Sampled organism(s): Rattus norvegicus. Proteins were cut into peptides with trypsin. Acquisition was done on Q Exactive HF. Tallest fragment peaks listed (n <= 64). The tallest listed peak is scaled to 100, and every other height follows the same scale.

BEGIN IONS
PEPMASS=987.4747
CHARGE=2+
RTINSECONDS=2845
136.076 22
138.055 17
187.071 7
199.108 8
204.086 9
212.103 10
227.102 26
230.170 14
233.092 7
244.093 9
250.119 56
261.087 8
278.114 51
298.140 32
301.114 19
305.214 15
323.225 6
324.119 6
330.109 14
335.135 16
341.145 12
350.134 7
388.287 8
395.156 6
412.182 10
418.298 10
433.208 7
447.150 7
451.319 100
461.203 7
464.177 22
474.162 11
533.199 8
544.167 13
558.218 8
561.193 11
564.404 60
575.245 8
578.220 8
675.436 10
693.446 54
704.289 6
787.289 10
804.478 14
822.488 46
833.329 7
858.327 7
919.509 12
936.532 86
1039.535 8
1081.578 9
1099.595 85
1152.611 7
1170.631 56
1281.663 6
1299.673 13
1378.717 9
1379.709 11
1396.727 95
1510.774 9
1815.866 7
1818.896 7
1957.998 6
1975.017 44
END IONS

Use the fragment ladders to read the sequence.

The neutral mass is 1972.935 Da for the 2+ precursor at m/z 987.4747.

The y series goes from the C-terminus, and its starting value is water plus a proton (19.018):
y1 451.319: +432.301 = K(+304.21)
y2 564.404: +113.085 = L/I
y3 693.446: +129.042 = E
y4 822.488: +129.042 = E
y5 936.532: +114.044 = N
y6 1099.595: +163.063 = Y
y7 1170.631: +71.036 = A
y8 1299.673: +129.042 = E
y9 1396.727: +97.054 = P
y10 1510.774: +114.047 = N
What remains between the final y ion and the whole peptide (MH+)? 463.17 = a gap (residues unknown)

b series from the N-terminal end, starting value H+ (1.007):
b2 278.114: +277.107 = a gap (could be N + Y, in either order)
b3 335.135: +57.021 = G
b4 464.177: +129.042 = E
b5 578.220: +114.043 = N

Sequence with mass gaps: [gap 277.107]GENPEAYNEELK(+304.21). Read L as L or I.

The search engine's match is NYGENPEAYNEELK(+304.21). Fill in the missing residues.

277.107: NY, 277.106 by calculation
Whole peptide: calculated 1972.934 Da, measured 1972.935.

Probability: 0.99
Identified fragments: 451.319 (y1); 564.404 (y2); 693.446 (y3); 822.488 (y4); 936.532 (y5); 1099.595 (y6); 1170.631 (y7); 1299.673 (y8); 1396.727 (y9); 1510.774 (y10); 278.114 (b2); 335.135 (b3); 464.177 (b4); 578.220 (b5); 675.436 (y3-H2O); 804.478 (y4-H2O); 919.509 (y5-NH3); 1081.578 (y6-H2O); 1152.611 (y7-H2O); 1281.663 (y8-H2O); 1378.717 (y9-H2O); 1379.709 (y9-NH3); 261.087 (b2-NH3); 447.150 (b4-NH3); 561.193 (b5-NH3); 787.289 (b7-NH3); 858.327 (b8-NH3); 250.119 (a2); 187.071 (int(GE)); 199.108 (int(PE-CO)); 212.103 (int(NP)); 227.102 (int(PE)); 244.093 (int(EN)); 298.140 (int(PEA)); 301.114 (int(GEN)); 341.145 (int(ENP)); 350.134 (int(YGE)); 412.182 (int(NPEA)); 461.203 (int(PEAY)); 575.245 (int(PEAYN)); 704.289 (int(PEAYNE)); 136.076 (imm Y); 305.214 (whole tag)